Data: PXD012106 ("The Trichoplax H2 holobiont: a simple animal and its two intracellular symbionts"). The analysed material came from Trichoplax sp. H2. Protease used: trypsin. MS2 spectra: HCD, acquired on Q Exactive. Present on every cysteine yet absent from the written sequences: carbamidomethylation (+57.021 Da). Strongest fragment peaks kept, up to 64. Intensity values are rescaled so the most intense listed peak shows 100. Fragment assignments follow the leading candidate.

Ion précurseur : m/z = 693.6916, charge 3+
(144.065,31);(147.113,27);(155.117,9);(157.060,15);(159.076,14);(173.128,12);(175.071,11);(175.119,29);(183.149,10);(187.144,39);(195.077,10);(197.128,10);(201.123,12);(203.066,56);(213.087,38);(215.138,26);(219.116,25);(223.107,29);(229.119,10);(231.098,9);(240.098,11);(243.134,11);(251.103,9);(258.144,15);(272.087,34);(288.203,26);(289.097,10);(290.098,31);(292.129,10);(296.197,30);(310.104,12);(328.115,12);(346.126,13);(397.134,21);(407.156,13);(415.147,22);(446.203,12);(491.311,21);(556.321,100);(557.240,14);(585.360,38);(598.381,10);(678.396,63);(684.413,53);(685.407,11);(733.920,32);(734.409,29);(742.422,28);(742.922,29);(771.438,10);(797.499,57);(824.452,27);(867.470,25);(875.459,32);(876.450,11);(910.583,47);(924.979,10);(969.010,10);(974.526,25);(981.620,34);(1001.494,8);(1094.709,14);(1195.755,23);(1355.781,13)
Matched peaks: 175.12 (y1 +R) | 556.32 (y5) | 684.41 (y6 +K) | 797.50 (y7 +I) | 910.58 (y8 +I) | 981.62 (y9 +A) | 491.31 (y9++) | 1094.71 (y10 +L) | 1195.76 (y11 +T) | 598.38 (y11++) | 1355.78 (y12 +C) | 678.40 (y12++) | 742.42 (y13++ +Q) | 867.47 (y15++ +SY) | 924.98 (y16++ +D) | 144.07 (b1 +(+42.01)-T) | 231.10 (b2 +S) | 346.13 (b3 +D) | 733.92 (y13-NH3++) | 213.09 (b2-H2O) | 328.12 (b3-H2O) | 415.15 (b4-H2O) | 175.07 (int(SD-CO)) | 187.14 (int(TL-CO)) | 197.13 (int(TL-H2O)) | 203.07 (int(SD)) | 215.14 (int(TL)) | 223.11 (int(SY-CO)) | 251.10 (int(SY)) | 272.09 (int(SDS-H2O)) | 289.10 (int(QC)) | 290.10 (int(SDS)) | 292.13 (int(YQ)) | 742.92 (y13++ iso1)
Call: (+42.01)-TSDSYQCTLAIIKPNAVR
Match probability: 0.99
Molecular formula: C89H147N25O30S
Precursor error: +3.0 ppm
Intensity explained: 66%
Backbone bonds with an ion: 13 of 17
From protein: Nucleoside diphosphate kinase homolog 5 (TRIADDRAFT_50304, B3RY67)
Position in protein: 2-19
Precursor neutral mass: 2078.053 Da
Order not fixed by the main ion series: S4-Y5, P14-V17